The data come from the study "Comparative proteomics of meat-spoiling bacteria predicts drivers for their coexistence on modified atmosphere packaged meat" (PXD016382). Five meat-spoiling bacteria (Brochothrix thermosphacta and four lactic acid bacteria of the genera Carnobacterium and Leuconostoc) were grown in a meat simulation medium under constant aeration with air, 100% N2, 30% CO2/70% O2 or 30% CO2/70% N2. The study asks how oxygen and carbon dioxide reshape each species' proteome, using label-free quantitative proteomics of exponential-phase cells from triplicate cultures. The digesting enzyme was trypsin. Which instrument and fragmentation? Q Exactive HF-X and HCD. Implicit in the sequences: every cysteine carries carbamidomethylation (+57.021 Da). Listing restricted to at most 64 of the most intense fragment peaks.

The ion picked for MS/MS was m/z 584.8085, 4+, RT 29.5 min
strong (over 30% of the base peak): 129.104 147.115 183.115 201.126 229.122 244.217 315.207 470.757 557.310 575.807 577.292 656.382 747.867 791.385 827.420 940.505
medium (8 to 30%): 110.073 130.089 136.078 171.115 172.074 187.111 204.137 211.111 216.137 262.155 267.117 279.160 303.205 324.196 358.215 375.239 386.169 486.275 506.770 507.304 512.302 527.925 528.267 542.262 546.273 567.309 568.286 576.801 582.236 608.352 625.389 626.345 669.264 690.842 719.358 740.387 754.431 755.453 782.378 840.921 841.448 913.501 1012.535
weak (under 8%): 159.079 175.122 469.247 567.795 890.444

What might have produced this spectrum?
SKGNVAVVSGGGSGHEPAHTGFVGK
Chance of being right: 99%
Not ruled out: nothing close

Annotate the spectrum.
m/z 791.385: y17 2+
m/z 656.382: b7
m/z 557.310: b6
m/z 129.104: y1-H2O
m/z 747.867: y16 2+
m/z 147.115: y1
m/z 913.501: y9
m/z 527.925: y17 3+
m/z 486.275: b5
m/z 840.921: y18 2+
m/z 719.358: y15 2+
m/z 204.137: y2
m/z 110.073: H immonium
m/z 755.453: b8
m/z 130.089: y1-NH3
m/z 608.352: y6
m/z 279.160: b6 2+
m/z 782.378: y17-H2O 2+
m/z 187.111: y2-NH3
m/z 303.205: y3
m/z 690.842: y14 2+
m/z 507.304: y5
m/z 216.137: b2
m/z 172.074: internal GGG
m/z 469.247: b5-NH3